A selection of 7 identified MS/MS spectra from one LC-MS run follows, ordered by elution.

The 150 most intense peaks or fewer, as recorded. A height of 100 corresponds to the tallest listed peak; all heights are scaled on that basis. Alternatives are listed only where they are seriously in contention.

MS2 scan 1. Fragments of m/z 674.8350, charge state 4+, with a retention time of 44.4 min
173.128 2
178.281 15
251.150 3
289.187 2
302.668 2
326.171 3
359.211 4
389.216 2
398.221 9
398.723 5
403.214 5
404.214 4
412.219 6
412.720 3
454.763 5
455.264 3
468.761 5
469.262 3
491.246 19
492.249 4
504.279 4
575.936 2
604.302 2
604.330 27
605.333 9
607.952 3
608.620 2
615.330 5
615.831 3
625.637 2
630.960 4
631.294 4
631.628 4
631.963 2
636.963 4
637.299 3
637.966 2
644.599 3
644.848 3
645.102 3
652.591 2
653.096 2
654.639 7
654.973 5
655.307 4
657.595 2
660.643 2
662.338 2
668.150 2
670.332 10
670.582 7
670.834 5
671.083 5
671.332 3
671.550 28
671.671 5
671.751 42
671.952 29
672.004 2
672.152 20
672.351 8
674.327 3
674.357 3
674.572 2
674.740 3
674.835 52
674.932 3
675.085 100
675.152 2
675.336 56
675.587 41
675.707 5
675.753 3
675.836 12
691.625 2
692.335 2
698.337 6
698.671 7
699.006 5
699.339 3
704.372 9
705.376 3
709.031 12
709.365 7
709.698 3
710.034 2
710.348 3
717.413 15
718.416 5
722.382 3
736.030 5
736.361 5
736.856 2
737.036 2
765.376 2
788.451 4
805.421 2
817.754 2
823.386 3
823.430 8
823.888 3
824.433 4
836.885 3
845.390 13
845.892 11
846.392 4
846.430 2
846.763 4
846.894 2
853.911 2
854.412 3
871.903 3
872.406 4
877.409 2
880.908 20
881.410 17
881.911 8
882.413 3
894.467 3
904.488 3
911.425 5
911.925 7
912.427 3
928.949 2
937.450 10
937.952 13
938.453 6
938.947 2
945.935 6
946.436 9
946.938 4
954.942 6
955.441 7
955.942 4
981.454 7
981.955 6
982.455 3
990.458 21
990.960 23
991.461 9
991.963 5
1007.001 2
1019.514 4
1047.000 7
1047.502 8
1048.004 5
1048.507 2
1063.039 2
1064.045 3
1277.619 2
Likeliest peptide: HLKDESIIASMGHTDADSALLSDAAK (0.99)
PTMs: none
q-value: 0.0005
Protein: N-acetylglucosamine-6-phosphate deacetylase (nagA, O34450)
Taxon: Bacillus subtilis
Peak identities:
ion	m/z
b2	251.150
y3	289.187
y6++	302.668
y7++	359.211
b7-H2O++	403.214
b7++	412.219
b7++ iso1	412.720
b8++	468.761
b8++ iso1	469.262
y5	491.246
y5 iso1	492.249
b9++	504.279
y6	604.330
y6 iso1	605.333
b17+++	607.952
b18+++	636.963
b18+++ iso1	637.299
b19+++	660.643
parent-H2O++++	670.332
parent-NH3++++	670.582
parent-NH3++++ iso1	670.834
parent-NH3++++ iso2	671.083
parent-NH3++++ iso3	671.332
parent++++	674.835
parent++++ iso1	675.085
parent++++ iso2	675.336
parent++++ iso3	675.587
b6-H2O	692.335
b20+++	698.337
b20+++ iso1	698.671
b20+++ iso2	699.006
b20+++ iso3	699.339
b6	710.348
y7	717.413
y7 iso1	718.416
b21+++	736.030
b21+++ iso1	736.361
y8	788.451
b7-H2O	805.421
b7	823.430
b7 iso1	824.433
y17-NH3++	836.885
y17++	845.390
y17++ iso1	845.892
y17++ iso2	846.392
y17++ iso3	846.894
b16++	853.911
b16++ iso1	854.412
y18-H2O++	871.903
y18-H2O++ iso1	872.406
y18++	880.908
y18++ iso1	881.410
y18++ iso2	881.911
y18++ iso3	882.413
b17++	911.425
b17++ iso1	911.925
b17++ iso2	912.427
y19++	937.450
y19++ iso1	937.952
y19++ iso2	938.453
y19++ iso3	938.947
b18-H2O++	945.935
b18-NH3++	946.436
b18-NH3++ iso1	946.938
b18++	954.942
b18++ iso1	955.441
b18++ iso2	955.942
b19-H2O++	981.454
b19-H2O++ iso1	981.955
b19-H2O++ iso2	982.455
b19++	990.458
b19++ iso1	990.960
b19++ iso2	991.461
b19++ iso3	991.963
b20++	1047.000
b20++ iso1	1047.502
b20++ iso2	1048.004
b20++ iso3	1048.507
y13	1277.619

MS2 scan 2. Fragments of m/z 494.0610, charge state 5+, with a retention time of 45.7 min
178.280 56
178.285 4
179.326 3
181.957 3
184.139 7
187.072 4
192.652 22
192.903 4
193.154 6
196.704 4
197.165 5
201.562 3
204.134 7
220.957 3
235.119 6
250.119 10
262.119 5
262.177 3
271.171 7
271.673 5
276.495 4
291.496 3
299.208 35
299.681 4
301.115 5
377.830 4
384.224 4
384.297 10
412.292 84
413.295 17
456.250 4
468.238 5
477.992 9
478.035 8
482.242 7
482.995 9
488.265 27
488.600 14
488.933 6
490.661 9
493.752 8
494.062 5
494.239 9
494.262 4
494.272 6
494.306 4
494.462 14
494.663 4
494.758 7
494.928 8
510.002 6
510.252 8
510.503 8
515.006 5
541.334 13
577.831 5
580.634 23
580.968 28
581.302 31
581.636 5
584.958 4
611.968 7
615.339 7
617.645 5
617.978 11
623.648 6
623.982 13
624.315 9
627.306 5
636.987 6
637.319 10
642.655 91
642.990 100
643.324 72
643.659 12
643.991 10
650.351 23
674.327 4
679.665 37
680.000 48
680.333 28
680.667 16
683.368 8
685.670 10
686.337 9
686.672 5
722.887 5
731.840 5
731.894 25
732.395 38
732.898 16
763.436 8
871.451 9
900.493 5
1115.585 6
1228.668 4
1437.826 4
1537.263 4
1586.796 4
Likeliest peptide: KGLIEGENYPHLSQHIGEFLGK (0.99)
PTMs: none
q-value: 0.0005
Protein: Methylthioribose kinase (mtnK, O31663)
Taxon: Bacillus subtilis
Peak identities:
ion	m/z
int EG	187.072
y2	204.134
int PH	235.119
b5++	271.171
b5++ iso1	271.673
b3	299.208
b6++	299.681
int GEN	301.115
a4	384.297
b4	412.292
b4 iso1	413.295
y13+++	488.265
y13+++ iso1	488.600
y13+++ iso2	488.933
parent-NH3^5	490.661
parent^5	494.062
parent^5 iso1	494.262
b5	541.334
y15+++	580.634
y15+++ iso1	580.968
y15+++ iso2	581.302
y15+++ iso3	581.636
y16+++	623.648
y16+++ iso1	623.982
y16+++ iso2	624.315
y17+++	642.655
y17+++ iso1	642.990
y17+++ iso2	643.324
y17+++ iso3	643.659
y6	650.351
y12++	683.368
y18+++	685.670
y13-H2O++	722.887
y13++	731.894
y13++ iso1	732.395
y13++ iso2	732.898
y7	763.436
y8	900.493
y10	1115.585
y11	1228.668

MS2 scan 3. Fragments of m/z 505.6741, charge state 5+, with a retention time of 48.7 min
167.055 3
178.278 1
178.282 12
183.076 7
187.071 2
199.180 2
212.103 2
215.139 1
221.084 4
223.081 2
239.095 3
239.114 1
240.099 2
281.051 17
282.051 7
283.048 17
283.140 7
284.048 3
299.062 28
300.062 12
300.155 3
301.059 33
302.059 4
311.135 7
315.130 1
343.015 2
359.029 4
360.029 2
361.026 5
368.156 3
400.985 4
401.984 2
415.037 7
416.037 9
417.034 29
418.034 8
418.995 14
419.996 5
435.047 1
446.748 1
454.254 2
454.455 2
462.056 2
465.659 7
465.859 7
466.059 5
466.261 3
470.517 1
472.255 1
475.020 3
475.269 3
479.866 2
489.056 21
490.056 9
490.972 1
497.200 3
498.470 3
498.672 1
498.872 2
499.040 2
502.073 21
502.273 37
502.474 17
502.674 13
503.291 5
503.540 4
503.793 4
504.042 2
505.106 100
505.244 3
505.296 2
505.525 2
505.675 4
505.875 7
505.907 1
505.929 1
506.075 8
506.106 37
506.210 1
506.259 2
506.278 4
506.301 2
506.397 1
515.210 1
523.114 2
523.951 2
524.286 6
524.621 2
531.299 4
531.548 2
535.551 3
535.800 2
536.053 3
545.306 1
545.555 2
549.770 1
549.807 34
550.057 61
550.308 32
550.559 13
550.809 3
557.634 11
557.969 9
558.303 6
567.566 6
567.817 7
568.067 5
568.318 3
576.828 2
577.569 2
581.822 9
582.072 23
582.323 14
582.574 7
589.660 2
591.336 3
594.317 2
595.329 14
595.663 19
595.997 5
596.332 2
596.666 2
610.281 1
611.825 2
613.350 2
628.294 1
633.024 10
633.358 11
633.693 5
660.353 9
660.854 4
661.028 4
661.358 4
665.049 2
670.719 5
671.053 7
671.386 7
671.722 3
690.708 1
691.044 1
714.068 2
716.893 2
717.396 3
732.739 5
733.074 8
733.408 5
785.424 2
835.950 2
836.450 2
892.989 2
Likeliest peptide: EAGAGELLLTHLPHFGVHDNLRK (0.90)
PTMs: none
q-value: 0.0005
Protein: Probable metallo-hydrolase YhfI (yhfI, O07607)
Taxon: Bacillus subtilis
Peak identities:
ion	m/z
b2-H2O	183.076
int GEL	300.155
b4-H2O	311.135
int GAGE	315.130
b5-H2O	368.156
y20^5	454.254
y20^5 iso1	454.455
y21^5	465.659
y21^5 iso1	465.859
y21^5 iso2	466.059
y21^5 iso3	466.261
y22^5	479.866
b6-H2O	497.200
parent-H2O^5	502.073
parent-NH3^5	502.273
parent-NH3^5 iso1	502.474
parent-NH3^5 iso2	502.674
parent^5	505.675
parent^5 iso1	505.875
parent^5 iso2	506.075
b6	515.210
y13+++	523.951
y14+++	557.634
y14+++ iso1	557.969
y14+++ iso2	558.303
y15+++	595.329
y15+++ iso1	595.663
y15+++ iso2	595.997
y15+++ iso3	596.332
b7-H2O	610.281
y10++	611.825
b7	628.294
y16+++	633.024
y16+++ iso1	633.358
y16+++ iso2	633.693
y11++	660.353
y11++ iso1	660.854
y11++ iso2	661.358
y17+++	670.719
y17+++ iso1	671.053
y17+++ iso2	671.386
y17+++ iso3	671.722
y12++	716.893
y12++ iso1	717.396
y19+++	732.739
y19+++ iso1	733.074
y19+++ iso2	733.408
y13++	785.424
y14++	835.950
y14++ iso1	836.450

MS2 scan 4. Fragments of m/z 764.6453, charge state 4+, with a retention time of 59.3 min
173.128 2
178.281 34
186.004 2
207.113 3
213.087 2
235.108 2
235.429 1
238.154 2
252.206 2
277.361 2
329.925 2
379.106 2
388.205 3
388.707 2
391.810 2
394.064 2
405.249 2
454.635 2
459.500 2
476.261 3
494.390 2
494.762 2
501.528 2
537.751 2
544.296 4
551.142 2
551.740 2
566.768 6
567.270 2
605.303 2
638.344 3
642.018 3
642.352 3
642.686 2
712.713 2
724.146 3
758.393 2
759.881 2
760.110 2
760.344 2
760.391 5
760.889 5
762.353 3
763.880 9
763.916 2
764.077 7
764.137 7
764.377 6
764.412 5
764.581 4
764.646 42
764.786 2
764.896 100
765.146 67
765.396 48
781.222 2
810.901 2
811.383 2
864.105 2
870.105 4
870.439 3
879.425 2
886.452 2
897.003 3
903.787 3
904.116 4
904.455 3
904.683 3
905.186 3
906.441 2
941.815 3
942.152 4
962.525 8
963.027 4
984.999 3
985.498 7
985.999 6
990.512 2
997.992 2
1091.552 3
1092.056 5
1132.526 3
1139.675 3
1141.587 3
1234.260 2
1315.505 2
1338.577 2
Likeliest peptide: RPMGPVHVNVPLREPLMPDLSDEPFGR (0.90)
PTMs: none
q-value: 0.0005
Protein: 2-succinyl-5-enolpyruvyl-6-hydroxy-3-cyclohexene-1-carboxylate synthase (menD, P23970)
Taxon: Bacillus subtilis
Peak identities:
ion	m/z
b7++	388.205
b7++ iso1	388.707
y4	476.261
b9++	494.762
b10++	544.296
y10++	566.768
y10++ iso1	567.270
y5	605.303
b6	638.344
b17+++	642.018
b17+++ iso1	642.352
b17+++ iso2	642.686
b19+++	712.713
parent-NH3++++	760.391
parent++++	764.646
parent++++ iso1	764.896
parent++++ iso2	765.146
parent++++ iso3	765.396
b16++	897.003
b17++	962.525
b17++ iso1	963.027
y17++	984.999
y19++	1091.552
y19++ iso1	1092.056
y10	1132.526

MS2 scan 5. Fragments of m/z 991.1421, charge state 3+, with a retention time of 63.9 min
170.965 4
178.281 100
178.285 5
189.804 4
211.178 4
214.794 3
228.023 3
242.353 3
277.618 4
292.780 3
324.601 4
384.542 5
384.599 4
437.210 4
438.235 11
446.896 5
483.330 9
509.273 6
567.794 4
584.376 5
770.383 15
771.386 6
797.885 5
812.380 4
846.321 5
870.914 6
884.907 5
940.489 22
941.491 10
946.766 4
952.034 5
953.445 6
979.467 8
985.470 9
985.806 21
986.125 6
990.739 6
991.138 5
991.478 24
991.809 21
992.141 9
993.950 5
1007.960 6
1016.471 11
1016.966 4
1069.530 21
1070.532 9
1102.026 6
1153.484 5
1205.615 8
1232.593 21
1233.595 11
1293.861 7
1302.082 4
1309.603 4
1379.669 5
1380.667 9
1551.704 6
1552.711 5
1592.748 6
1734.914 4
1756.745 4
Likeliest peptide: KAVAITYTGDGGASQGDFYEGINFAGAYK (0.90)
PTMs: none
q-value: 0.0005
Protein: Pyruvate dehydrogenase E1 component subunit alpha (pdhA, P21881)
Taxon: Bacillus subtilis
Peak identities:
ion	m/z
y4	438.235
b5	483.330
y5	509.273
b12++	567.794
b6	584.376
y7	770.383
y7 iso1	771.386
y9	940.489
y9 iso1	941.491
parent-NH3+++	985.470
parent-NH3+++ iso1	985.806
parent+++	991.138
b20-NH3++	1007.960
b20++	1016.471
b20++ iso1	1016.966
y10	1069.530
y10 iso1	1070.532
b13	1205.615
y11	1232.593
y11 iso1	1233.595
y12	1379.669
y14	1551.704
y14 iso1	1552.711
b17	1592.748

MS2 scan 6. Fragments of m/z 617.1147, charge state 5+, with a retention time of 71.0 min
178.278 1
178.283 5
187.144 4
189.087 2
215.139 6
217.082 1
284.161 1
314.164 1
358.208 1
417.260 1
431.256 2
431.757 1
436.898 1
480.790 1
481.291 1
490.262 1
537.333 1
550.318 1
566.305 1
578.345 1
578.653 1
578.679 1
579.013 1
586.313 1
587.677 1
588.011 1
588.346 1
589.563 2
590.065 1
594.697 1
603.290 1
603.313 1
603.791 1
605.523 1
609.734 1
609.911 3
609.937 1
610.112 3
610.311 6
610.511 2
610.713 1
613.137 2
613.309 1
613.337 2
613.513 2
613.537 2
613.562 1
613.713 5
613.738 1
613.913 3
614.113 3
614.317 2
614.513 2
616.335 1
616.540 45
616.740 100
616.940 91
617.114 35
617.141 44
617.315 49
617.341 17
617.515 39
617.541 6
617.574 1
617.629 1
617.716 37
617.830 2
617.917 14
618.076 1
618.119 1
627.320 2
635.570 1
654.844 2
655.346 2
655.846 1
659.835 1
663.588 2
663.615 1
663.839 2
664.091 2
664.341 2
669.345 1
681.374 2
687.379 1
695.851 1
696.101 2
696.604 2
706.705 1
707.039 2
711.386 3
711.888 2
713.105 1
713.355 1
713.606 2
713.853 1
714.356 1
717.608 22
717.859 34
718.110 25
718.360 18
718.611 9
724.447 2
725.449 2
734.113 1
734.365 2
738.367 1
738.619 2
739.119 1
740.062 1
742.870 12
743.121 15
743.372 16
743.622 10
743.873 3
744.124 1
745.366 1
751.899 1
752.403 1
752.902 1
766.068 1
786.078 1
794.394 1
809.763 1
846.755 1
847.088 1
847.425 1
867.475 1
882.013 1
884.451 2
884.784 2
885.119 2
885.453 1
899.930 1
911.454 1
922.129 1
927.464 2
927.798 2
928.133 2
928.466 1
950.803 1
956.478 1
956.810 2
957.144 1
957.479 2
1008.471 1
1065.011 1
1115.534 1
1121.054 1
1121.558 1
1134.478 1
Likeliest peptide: ITSELEDHFFEAQLLHNFGLLHAQSGK (0.90)
PTMs: none
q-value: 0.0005
Protein: Regulatory protein RapG (rapG, O32294)
Taxon: Bacillus subtilis
Peak identities:
ion	m/z
a2	187.144
b2	215.139
b3-H2O	284.161
y6++	314.164
y12+++	436.898
y5	490.262
y16+++	578.653
y11++	586.313
parent-H2O^5	613.513
parent-NH3^5	613.713
parent-NH3^5 iso1	613.913
parent-NH3^5 iso2	614.113
parent-NH3^5 iso3	614.317
parent^5	617.114
parent^5 iso1	617.315
parent^5 iso2	617.515
y6	627.320
y12++	654.844
y12++ iso1	655.346
y12++ iso2	655.846
y13++	711.386
y13++ iso1	711.888
y22+++	846.755
y22+++ iso1	847.088
y22+++ iso2	847.425
y16++	867.475
y23+++	884.451
y23+++ iso1	884.784
y23+++ iso2	885.119
y23+++ iso3	885.453
y24+++	927.464
y24+++ iso1	927.798
y24+++ iso2	928.133
y24+++ iso3	928.466
y25+++	956.478
y25+++ iso1	956.810
y25+++ iso2	957.144
y25+++ iso3	957.479

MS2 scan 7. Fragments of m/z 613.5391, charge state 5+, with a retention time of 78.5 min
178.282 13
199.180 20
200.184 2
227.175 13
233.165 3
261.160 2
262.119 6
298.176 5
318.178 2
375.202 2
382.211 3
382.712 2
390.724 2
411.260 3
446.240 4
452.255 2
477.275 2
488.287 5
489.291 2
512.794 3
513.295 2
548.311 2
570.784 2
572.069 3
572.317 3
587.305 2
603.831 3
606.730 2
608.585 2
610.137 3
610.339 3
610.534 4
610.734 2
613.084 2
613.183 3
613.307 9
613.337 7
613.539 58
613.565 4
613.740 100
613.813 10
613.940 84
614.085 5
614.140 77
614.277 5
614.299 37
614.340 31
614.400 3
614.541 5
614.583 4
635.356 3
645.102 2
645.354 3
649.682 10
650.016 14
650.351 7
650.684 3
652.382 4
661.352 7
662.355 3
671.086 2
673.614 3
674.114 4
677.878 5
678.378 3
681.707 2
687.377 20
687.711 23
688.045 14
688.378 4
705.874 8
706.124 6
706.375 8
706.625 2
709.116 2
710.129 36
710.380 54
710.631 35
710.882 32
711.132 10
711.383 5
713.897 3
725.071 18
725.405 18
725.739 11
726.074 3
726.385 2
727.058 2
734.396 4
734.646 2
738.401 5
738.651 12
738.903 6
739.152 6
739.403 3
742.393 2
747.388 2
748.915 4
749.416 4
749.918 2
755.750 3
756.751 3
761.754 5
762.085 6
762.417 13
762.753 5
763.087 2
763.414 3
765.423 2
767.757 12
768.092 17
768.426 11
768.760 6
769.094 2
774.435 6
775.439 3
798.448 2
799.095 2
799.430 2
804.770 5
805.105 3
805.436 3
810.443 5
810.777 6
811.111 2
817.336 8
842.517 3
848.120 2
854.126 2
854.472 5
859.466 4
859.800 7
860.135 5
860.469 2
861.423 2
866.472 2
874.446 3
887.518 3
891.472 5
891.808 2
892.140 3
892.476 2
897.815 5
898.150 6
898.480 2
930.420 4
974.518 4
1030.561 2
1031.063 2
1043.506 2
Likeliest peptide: ILFNFQQLLSQHKEELAHLITIENGK (0.99)
PTMs: none
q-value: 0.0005
Protein: Malonate-semialdehyde dehydrogenase (iolA, P42412)
Taxon: Bacillus subtilis
Peak identities:
ion	m/z
a2	199.180
a2 iso1	200.184
b2	227.175
y3	318.178
int LFN	375.202
b4	488.287
b4 iso1	489.291
y9++	512.794
y9++ iso1	513.295
y10++	548.311
parent-NH3^5	610.137
parent-NH3^5 iso1	610.339
parent-NH3^5 iso2	610.534
parent-NH3^5 iso3	610.734
parent^5	613.539
parent^5 iso1	613.740
parent^5 iso2	613.940
parent^5 iso3	614.140
b5	635.356
y17+++	649.682
y17+++ iso1	650.016
y17+++ iso2	650.351
y17+++ iso3	650.684
y6	661.352
y6 iso1	662.355
y18+++	687.377
y18+++ iso1	687.711
y18+++ iso2	688.045
y18+++ iso3	688.378
y19+++	725.071
y19+++ iso1	725.405
y19+++ iso2	725.739
y19+++ iso3	726.074
b18+++	726.385
y20+++	767.757
y20+++ iso1	768.092
y20+++ iso2	768.426
y20+++ iso3	768.760
y7	774.435
y7 iso1	775.439
y21+++	810.443
y21+++ iso1	810.777
y21+++ iso2	811.111
y22+++	859.466
y22+++ iso1	859.800
y22+++ iso2	860.135
y22+++ iso3	860.469
y15++	866.472
b7-NH3	874.446
y8	887.518
b7	891.472
b7 iso1	892.476
y18++	1030.561
y18++ iso1	1031.063

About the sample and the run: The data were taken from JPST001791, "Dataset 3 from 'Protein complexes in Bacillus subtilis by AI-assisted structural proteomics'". Biological source: Bacillus subtilis subsp. subtilis str. 168. Experimental condition: strain: 168; material: cells, soluble proteome; treatment: in-cell crosslinking with DSSO; extract: crosslinked peptides enriched by cation exchange and size exclusion chromatography. Protein cleavage by trypsin. Which instrument? Orbitrap Fusion Lumos.